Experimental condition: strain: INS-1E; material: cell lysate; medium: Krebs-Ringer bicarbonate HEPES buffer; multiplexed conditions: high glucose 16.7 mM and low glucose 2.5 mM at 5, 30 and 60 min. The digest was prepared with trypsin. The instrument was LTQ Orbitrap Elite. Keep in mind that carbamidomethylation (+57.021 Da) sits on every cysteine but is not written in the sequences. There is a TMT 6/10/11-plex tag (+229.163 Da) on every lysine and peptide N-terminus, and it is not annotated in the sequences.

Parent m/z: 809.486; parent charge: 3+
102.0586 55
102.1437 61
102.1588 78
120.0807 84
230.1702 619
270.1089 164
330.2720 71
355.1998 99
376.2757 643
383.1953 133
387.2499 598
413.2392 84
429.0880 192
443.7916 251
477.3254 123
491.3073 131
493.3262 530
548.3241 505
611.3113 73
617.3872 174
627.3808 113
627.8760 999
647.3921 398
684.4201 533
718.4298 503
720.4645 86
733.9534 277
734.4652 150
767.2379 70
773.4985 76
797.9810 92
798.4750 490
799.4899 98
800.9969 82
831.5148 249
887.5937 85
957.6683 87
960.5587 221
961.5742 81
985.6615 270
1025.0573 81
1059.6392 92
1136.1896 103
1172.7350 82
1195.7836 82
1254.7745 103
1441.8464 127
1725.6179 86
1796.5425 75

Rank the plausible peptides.
AKDIVPGDIVEIAVGDK
Chance of being right: 99%

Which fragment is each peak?
230.1702 = tag ion | 270.1089 = internal PGD | 376.2757 = y1+ | 383.1953 = internal PGDI | 387.2499 = b3++ | 413.2392 = internal VEIA | 443.7916 = b4++ | 491.3073 = y2+ | 493.3262 = b5++ | 548.3241 = y3+ | 627.8760 = b8++ | 647.3921 = y4+ | 684.4201 = b9++ | 718.4298 = y5+ | 733.9534 = b10++ | 773.4985 = b3+ | 798.4750 = b11++ | 831.5148 = y6+ | 960.5587 = y7+

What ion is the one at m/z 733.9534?
It is b10++ at m/z 733.9534: the first 10 residues (AKDIVPGDIV), charge 2+.

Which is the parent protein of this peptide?
Sarcoplasmic/endoplasmic reticulum calcium ATPase 2 (Atp2a2, P11507), residues 142 to 158.

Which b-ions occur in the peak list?
b3, b4, b5, b8, b9, b10 and b11.

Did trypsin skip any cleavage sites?
1 left uncut: after K2.